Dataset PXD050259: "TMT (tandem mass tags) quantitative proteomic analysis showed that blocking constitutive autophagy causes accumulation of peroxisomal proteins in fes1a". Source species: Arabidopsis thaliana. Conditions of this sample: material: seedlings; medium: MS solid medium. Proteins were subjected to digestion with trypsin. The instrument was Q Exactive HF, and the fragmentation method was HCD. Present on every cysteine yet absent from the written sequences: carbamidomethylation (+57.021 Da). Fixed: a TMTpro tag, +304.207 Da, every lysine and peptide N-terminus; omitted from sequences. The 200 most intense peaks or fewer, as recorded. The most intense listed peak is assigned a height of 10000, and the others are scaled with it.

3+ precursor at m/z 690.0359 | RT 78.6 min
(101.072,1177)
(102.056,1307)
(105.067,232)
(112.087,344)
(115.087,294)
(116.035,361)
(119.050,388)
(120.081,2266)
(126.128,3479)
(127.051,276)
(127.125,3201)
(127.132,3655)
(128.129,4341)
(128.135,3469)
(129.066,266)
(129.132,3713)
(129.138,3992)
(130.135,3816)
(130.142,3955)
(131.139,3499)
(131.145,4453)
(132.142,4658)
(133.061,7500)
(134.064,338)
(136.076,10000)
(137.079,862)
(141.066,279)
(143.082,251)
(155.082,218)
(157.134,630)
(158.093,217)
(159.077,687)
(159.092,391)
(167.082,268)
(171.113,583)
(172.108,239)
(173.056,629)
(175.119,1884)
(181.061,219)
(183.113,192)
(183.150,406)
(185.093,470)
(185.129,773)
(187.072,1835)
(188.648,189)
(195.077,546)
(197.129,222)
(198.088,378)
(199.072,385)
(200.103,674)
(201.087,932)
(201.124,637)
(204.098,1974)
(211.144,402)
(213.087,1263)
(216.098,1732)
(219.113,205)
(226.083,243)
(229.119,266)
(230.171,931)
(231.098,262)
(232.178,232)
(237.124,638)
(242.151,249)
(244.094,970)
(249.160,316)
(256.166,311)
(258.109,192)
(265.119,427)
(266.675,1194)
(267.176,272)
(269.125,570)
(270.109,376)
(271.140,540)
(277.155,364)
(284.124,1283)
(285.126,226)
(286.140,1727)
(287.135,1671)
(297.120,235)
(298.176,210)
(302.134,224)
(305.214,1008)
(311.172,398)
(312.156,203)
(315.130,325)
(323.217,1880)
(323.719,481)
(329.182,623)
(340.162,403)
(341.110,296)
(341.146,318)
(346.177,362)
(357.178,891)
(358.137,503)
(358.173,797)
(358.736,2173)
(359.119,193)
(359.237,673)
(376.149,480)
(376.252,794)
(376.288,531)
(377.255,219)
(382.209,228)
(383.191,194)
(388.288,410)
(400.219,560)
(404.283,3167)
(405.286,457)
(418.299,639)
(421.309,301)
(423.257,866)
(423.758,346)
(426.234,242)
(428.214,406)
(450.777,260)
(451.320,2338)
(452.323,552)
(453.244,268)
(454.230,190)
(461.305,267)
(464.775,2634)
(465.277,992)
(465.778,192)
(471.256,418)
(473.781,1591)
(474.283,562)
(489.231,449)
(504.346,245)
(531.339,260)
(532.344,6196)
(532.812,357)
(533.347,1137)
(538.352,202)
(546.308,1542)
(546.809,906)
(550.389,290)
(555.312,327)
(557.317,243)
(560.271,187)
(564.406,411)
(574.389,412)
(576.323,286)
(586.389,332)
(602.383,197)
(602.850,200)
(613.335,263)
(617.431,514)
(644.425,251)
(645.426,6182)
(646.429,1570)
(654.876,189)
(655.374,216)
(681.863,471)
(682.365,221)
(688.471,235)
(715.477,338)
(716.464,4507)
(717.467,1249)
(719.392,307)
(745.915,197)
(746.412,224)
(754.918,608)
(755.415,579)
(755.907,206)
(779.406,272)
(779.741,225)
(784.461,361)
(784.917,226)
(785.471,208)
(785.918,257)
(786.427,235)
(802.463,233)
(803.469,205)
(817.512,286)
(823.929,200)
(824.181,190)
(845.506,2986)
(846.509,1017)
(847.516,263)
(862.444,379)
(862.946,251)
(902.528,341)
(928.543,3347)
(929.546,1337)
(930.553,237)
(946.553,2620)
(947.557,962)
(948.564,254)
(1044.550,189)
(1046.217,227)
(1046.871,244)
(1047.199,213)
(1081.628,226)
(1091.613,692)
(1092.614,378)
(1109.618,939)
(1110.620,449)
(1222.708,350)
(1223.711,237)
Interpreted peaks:
| m/z | ion |
|---|---|
| 101.072 | immonium Q |
| 102.056 | immonium E |
| 115.087 | AA-CO internal |
| 116.035 | y1-NH3 |
| 126.128 | reporter ion |
| 127.125 | reporter ion |
| 127.132 | reporter ion |
| 128.129 | reporter ion |
| 128.135 | reporter ion |
| 129.132 | reporter ion |
| 129.138 | reporter ion |
| 130.135 | reporter ion |
| 130.142 | reporter ion |
| 131.139 | reporter ion |
| 131.145 | reporter ion |
| 132.142 | reporter ion |
| 136.076 | immonium Y |
| 137.079 | immonium Y M+1 |
| 143.082 | AA internal |
| 157.134 | LA-CO internal |
| 171.113 | LG internal |
| 172.108 | QA-CO internal |
| 173.056 | GD internal |
| 183.113 | LS-H2O internal |
| 185.129 | LA internal |
| 187.072 | y2-NH3 |
| 198.088 | SQ-H2O internal |
| 200.103 | QA internal |
| 201.087 | AE internal |
| 201.124 | LS internal |
| 204.098 | y2 |
| 213.087 | ET-H2O internal |
| 216.098 | SQ internal |
| 231.098 | ET internal |
| 237.124 | TY-CO internal |
| 242.151 | QL internal |
| 244.094 | GDA internal |
| 249.160 | YL-CO internal |
| 256.166 | AAL internal |
| 265.119 | TY internal |
| 269.125 | SQA-H2O internal |
| 271.140 | QAA internal |
| 277.155 | YL internal |
| 284.124 | AET-H2O internal |
| 285.126 | AET-H2O internal M+1 |
| 286.140 | LGD internal |
| 287.135 | SQA internal |
| 302.134 | AET internal |
| 305.214 | intact tag |
| 311.172 | LSQ-H2O internal |
| 329.182 | LSQ internal |
| 357.178 | ALGD internal |
| 358.137 | y4-H2O |
| 358.173 | SQAA internal |
| 359.119 | y4-NH3 |
| 376.149 | y4 |
| 376.288 | a1 |
| 400.219 | LSQA internal |
| 404.283 | b1 |
| 405.286 | b1 M+1 |
| 489.231 | y5 |
| 504.346 | a2 |
| 532.344 | b2 |
| 533.347 | b2 M+1 |
| 560.271 | y6 |
| 617.431 | a3 |
| 645.426 | b3 |
| 646.429 | b3 M+1 |
| 688.471 | a4 |
| 716.464 | b4 |
| 717.467 | b4 M+1 |
| 817.512 | a5 |
| 845.506 | b5 |
| 846.509 | b5 M+1 |
| 847.516 | b5 M+2 |
| 928.543 | b6-H2O |
| 929.546 | b6-H2O M+1 |
| 930.553 | b6-H2O M+2 |
| 946.553 | b6 |
| 947.557 | b6 M+1 |
| 948.564 | b6 M+2 |
| 1081.628 | a7 |
| 1091.613 | b7-H2O |
| 1092.614 | b7-H2O M+1 |
| 1109.618 | b7 |
| 1110.620 | b7 M+1 |
| 1222.708 | b8 |
| 1223.711 | b8 M+1 |
Match: VQLAETYLSQAALGDAN
How sure: 0.99
Competing matches: -
Calculated monoisotopic mass: 2067.0809 Da
Precursor mass error: +2.4 ppm
Matched intensity: 69%
Backbone bonds with an ion: 12 of 16
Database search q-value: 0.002
Precursor neutral mass: 2067.086 Da
Order not fixed by the main ion series: S9-A11, G14-D15, A16-N17